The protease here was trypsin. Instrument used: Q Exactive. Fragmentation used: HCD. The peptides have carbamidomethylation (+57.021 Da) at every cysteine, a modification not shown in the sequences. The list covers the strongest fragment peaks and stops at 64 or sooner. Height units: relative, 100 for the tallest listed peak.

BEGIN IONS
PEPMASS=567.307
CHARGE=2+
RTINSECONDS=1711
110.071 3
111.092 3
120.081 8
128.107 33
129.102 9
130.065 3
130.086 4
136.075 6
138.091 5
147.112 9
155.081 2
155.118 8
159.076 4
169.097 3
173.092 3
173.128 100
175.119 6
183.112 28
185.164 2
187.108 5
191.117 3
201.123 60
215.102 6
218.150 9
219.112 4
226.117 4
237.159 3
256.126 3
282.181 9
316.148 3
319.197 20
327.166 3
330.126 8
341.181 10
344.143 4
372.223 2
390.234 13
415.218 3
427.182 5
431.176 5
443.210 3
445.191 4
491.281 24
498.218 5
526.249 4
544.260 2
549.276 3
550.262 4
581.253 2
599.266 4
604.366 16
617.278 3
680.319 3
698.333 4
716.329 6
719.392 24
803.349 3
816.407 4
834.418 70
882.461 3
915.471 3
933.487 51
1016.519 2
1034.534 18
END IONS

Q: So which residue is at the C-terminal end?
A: That is lysine (K).

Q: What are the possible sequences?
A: VTVDDITATAK
Confidence: 0.99

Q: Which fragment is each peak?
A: y1-18 at 129.102, y1-17 at 130.086, y1 at 147.112, int(TA-18) at 155.081, int(TA) at 173.092, a2 at 173.128, b2-18 at 183.112, int(VD-28) at 187.108, b2 at 201.123, int(VD) at 215.102, y2 at 218.150, b3-18 at 282.181, int(TVD) at 316.148, y3 at 319.197, int(VDD) at 330.126, int(DDI) at 344.143, y4-18 at 372.223, y4 at 390.234, b4 at 415.218, int(TVDD) at 431.176, int(VDDI) at 443.210, int(DDIT) at 445.191, y5 at 491.281, y6 at 604.366, y7 at 719.392, y8-18 at 816.407, y8 at 834.418, y9-18 at 915.471, y9 at 933.487, y10-18 at 1016.519, y10 at 1034.534